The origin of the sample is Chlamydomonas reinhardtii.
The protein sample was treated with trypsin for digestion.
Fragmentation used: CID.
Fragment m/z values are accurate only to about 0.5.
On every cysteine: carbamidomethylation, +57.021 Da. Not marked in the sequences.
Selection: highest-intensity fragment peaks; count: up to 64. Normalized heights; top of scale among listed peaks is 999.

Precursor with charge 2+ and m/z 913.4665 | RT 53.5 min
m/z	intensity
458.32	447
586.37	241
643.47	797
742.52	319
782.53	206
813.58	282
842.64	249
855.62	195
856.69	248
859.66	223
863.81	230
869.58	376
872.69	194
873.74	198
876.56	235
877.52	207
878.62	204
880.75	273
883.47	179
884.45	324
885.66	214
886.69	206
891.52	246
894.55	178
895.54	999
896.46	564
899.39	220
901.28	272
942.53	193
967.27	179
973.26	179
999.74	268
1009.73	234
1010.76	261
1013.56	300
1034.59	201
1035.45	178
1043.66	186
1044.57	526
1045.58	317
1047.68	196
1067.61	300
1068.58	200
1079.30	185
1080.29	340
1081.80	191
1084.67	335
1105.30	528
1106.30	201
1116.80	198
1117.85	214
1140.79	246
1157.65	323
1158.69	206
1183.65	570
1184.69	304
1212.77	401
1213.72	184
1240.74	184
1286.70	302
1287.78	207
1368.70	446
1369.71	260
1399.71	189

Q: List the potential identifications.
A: TPEVLELCAAVGQPWR
Chance of being right: 0.99
Not ruled out: none found

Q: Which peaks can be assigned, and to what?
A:
y3: 458.32
y4: 586.37
y5: 643.47
y6: 742.52
y7: 813.58
y8: 884.45
y9: 1044.57
y10: 1157.65
y11: 1286.70
y12: 1399.71
b7: 782.53
b8: 942.53
b9: 1013.56
b10: 1084.67
b11: 1183.65
b12: 1240.74
b13: 1368.70
y9 isotope: 1045.58
y10 isotope: 1158.69
b11 isotope: 1184.69
y11 isotope: 1287.78
b13 isotope: 1369.71

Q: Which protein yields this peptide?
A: Nuclear pore complex protein (CHLRE_10g425675v5, A0A2K3D9H2), residues 231 to 246.

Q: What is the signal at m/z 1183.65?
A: The ion observed at m/z 1183.65 is b11. It represents the first 11 residues (TPEVLELCAAV), charge 1+.

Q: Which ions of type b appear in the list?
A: b7, b8, b9, b10, b11, b12 and b13.